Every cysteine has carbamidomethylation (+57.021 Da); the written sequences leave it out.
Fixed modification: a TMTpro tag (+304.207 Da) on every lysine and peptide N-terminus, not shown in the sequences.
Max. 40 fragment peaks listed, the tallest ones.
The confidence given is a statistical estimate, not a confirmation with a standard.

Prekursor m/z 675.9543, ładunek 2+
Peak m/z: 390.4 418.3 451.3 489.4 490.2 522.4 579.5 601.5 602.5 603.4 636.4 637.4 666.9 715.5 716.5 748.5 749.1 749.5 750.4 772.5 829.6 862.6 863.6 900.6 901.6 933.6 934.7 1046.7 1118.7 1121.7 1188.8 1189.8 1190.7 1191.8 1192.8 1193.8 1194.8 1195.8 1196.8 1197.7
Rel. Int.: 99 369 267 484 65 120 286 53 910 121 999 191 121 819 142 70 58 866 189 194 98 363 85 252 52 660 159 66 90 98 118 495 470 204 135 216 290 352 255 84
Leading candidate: LAILGGAK (99%)
Modified residues: only the fixed ones; Monoisotopic mass: 1349.8892 Da; Error: +3.6 ppm; Matched intensity: 72%; Measured neutral mass: 1349.894 Da; Cleavage: one end was not made by the enzyme; Stretches of unproven order: none
Fragment annotation:
390.4 a1
418.3 b1
451.3 y1
489.4 b2
490.2 b2 isotope
522.4 y2
579.5 y3
602.5 b3
603.4 b3 isotope
636.4 y4
637.4 y4 isotope
666.9 parent-H2O++
715.5 b4
716.5 b4 isotope
749.5 y5
750.4 y5 isotope
772.5 b5
829.6 b6
862.6 y6
863.6 y6 isotope
900.6 b7
901.6 b7 isotope
933.6 y7
934.7 y7 isotope

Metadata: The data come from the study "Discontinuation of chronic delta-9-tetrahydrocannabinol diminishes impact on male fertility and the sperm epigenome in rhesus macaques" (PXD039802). The biological source of the sample is Macaca mulatta. Recorded for this sample: run type: fraction series; material: seminal fluid; mixed conditions: pre-THC, moderate THC, heavy THC and post-discontinuation samples plus pooled reference. Proteins were subjected to digestion with trypsin. These spectra were measured on Orbitrap Fusion. Expect fragment mass errors of up to 0.5 m/z.